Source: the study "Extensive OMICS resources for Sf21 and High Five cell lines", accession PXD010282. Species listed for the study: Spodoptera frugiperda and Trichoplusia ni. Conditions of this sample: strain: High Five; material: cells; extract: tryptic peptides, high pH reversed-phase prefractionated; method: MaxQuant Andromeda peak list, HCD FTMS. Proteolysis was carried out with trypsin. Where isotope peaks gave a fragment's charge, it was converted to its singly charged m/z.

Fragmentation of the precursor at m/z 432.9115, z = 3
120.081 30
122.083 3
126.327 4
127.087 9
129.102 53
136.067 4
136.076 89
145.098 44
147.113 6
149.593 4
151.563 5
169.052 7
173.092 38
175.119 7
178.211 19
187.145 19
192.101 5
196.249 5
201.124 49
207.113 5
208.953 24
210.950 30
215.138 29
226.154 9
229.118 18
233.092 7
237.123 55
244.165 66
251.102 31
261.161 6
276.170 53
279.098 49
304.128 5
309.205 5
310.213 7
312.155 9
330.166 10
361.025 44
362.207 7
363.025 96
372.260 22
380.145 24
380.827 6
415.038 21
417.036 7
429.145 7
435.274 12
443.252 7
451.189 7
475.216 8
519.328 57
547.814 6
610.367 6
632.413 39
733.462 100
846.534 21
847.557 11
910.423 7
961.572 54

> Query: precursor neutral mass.
Result 1295.713 Da; calc: (m/z − 1.00728) × 3.

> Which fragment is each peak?
147.113 [y1 +K] | 244.165 [y2 +P] | 372.260 [y3 +K] | 519.328 [y4 +F] | 632.413 [y5 +L] | 733.462 [y6 +T] | 961.572 [y8 +DI] | 173.092 [b2 +AT] | 129.102 [y1-H2O] | 226.154 [y2-H2O] | 145.098 [a2] | 187.145 [IT-CO internal] | 201.124 [DI-CO internal] | 215.138 [IT internal] | 229.118 [DI internal] | 251.102 [YD-CO internal] | 261.161 [LF internal] | 276.170 [FK internal] | 279.098 [YD internal] | 312.155 [DIT-H2O internal] | 330.166 [DIT internal] | 362.207 [TLF internal] | 380.145 [TYD internal] | 443.252 [DITL internal] | 120.081 [Imm-F] | 136.076 [Imm-Y]

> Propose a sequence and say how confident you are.
1. ATYDITLFKPK (99%)

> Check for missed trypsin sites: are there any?
None were missed.

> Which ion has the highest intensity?
The ion y6 gives the peak at m/z 733.462; it corresponds to the last 6 residues (TLFKPK), charge 1+.

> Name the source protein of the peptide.
Aminopeptidase (LOC113497103, A0A7E5VVH8, Trichoplusia ni), residues 209 to 219.

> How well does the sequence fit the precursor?
Taking 432.9115 as the calculated m/z, the error equals +0.1 ppm.